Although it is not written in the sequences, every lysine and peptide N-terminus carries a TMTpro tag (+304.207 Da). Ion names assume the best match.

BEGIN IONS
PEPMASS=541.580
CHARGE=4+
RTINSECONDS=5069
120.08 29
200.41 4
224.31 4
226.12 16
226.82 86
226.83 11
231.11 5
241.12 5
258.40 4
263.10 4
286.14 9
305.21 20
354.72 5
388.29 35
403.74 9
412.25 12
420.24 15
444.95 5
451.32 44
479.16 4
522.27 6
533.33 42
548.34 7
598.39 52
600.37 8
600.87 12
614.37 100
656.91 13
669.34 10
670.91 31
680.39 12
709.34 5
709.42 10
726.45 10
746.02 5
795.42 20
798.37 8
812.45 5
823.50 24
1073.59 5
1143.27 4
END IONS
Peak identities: 451.32 y1 +K; 598.39 y2 +F; 726.45 y3 +Q; 823.50 y4 +P; 412.25 y4(2+); 420.24 b1 +D; 533.33 b2 +L; 680.39 b3 +F; 795.42 b4 +D; 614.37 b5(2+) +K; 670.91 b6(2+) +L; 709.42 y3-NH3; 403.74 y4-NH3(2+); 226.12 int(PQ); 263.10 int(FD); 548.34 int(DK); 120.08 imm F; 305.21 whole tag
Proposed peptides: {"DLFDKLPQFK": 0.99}
Matched intensity: 64%; Bond coverage: 9 of 9; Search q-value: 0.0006; Neutral mass: 2162.291 Da; Stretches of unproven order: none

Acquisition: Cleaved with trypsin. Instrument | Orbitrap Fusion Lumos.